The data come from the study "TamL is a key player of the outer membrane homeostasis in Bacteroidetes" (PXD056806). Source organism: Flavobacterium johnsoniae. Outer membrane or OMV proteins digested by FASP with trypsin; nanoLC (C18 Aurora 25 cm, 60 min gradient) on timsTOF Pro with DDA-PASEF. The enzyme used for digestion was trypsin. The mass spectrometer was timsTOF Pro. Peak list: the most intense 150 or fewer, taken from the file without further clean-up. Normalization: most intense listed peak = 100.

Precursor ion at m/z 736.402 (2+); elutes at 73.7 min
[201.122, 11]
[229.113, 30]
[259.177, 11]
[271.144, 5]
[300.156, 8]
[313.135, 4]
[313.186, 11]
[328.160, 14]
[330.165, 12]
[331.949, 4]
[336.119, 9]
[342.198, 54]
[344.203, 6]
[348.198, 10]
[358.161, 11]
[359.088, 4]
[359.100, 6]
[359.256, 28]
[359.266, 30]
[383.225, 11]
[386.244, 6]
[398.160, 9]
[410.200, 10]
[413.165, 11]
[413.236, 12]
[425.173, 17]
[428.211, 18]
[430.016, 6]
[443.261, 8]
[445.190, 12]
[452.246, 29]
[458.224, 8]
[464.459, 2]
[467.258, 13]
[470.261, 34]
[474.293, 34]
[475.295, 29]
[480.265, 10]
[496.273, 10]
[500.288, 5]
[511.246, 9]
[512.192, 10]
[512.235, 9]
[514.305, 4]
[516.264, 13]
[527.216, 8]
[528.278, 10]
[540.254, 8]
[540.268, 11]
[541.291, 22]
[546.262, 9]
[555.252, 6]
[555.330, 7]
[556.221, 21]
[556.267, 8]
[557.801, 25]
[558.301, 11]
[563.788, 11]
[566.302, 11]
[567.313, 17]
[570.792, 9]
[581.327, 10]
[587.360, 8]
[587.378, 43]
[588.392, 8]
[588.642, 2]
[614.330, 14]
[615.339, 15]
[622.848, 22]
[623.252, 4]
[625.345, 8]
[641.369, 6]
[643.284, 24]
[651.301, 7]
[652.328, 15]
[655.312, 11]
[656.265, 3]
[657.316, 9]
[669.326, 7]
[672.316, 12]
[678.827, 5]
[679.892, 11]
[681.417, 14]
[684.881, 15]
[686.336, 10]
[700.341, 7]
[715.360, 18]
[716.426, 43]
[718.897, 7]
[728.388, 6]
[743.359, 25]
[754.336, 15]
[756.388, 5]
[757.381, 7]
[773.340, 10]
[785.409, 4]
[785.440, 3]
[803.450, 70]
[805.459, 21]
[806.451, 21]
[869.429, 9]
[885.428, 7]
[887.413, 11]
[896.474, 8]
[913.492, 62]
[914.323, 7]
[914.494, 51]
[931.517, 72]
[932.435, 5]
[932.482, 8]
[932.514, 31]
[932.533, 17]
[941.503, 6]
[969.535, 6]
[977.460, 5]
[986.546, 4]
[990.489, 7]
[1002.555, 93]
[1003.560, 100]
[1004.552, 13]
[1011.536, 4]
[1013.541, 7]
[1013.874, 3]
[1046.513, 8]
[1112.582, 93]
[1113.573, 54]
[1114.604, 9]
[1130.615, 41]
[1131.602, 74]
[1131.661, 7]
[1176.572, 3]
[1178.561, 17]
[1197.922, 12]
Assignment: DLLQAQSELDVLK [very high, 99%]
Modifications: none
Elemental formula: C64H110N16O23
Explained intensity: 46%
Backbone bonds with an ion: 8 of 12
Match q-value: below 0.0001
From protein: Membrane fusion protein, cobalt-zinc-cadmium efflux system (SAMN05444388_10748, A0A1M5QIK6)
Organism: Flavobacterium johnsoniae
Neutral mass: 1470.789 Da
Residues whose order the peaks leave open: D1-L3, V11-K13
Explained peaks:
a2: 201.122
LQA internal: 313.186
QAQ internal: 328.160
SEL internal: 330.165
b3: 342.198
ELD internal: 358.161
y3: 359.266
SELD internal: 445.190
b4-18: 452.246
QSEL internal: 458.224
b4: 470.261
y4: 474.293
b5: 541.291
y5: 587.378
b6-17: 652.328
y6: 716.426
b7: 756.388
y7-18: 785.440
y7: 803.450
b8: 885.428
y8-18: 913.492
y8-18 13C: 914.494
y8: 931.517
y8 13C: 932.514
y9: 1002.555
y9 13C: 1003.560
y10-18: 1112.582
y10: 1130.615